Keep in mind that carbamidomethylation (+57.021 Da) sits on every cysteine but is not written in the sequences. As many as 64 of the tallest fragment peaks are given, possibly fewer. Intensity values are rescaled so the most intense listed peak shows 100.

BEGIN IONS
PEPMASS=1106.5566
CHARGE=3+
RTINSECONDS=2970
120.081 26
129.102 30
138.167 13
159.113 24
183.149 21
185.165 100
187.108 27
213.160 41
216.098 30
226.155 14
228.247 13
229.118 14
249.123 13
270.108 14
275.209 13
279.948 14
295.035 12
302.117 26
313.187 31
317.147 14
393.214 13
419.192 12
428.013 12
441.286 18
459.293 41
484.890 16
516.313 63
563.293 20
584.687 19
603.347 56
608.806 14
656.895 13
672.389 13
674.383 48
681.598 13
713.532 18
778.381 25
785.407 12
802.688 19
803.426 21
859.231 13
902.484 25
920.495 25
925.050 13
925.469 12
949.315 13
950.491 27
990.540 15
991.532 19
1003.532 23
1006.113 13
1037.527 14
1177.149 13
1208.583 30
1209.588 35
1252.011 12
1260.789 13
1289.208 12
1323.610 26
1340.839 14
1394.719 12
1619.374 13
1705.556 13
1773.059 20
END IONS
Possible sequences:
#1 LVSQTGPVHAPIFTMSVEVDGNSFEASGPSKK picked at isotope +1 0.90
Modified residues: none | Backbone bonds with an ion: 12 of 31 | Protein's organism: Homo sapiens | Measured neutral mass: 3316.648 Da (M+1 peak) | Order not fixed by the main ion series: L1-V2, S3-A10, P11-V19, G21-N22, P29-S30
Ion assignments: y2 at 275.209 | y4 at 459.293 | y5 at 516.313 | y6 at 603.347 | y7 at 674.383 | y8 at 803.426 | y9 at 950.491 | y10 at 1037.527 | y12 at 1208.583 | y13 at 1323.610 | b2 at 213.160 | b10 at 990.540 | y1-H2O at 129.102 | y4-H2O at 441.286 | y8-H2O^2+ at 393.214 | a2 at 185.165 | int. VS-CO at 159.113 | int. VS at 187.108 | int. SQ at 216.098 | int. VE at 229.118 | int. FT at 249.123 | int. PSK at 313.187 | int. SQT at 317.147 | F immonium at 120.081 | y12 13C at 1209.588

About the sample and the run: organism=Homo sapiens. The sample: clinical group: histologically normal; time: fetal; material: testis; extract: basic reversed-phase peptide fractionation; method: basic reversed-phase fractionation, LTQ Orbitrap Elite; fraction: 13. Proteolysis: trypsin. Ion dissociation was performed by HCD.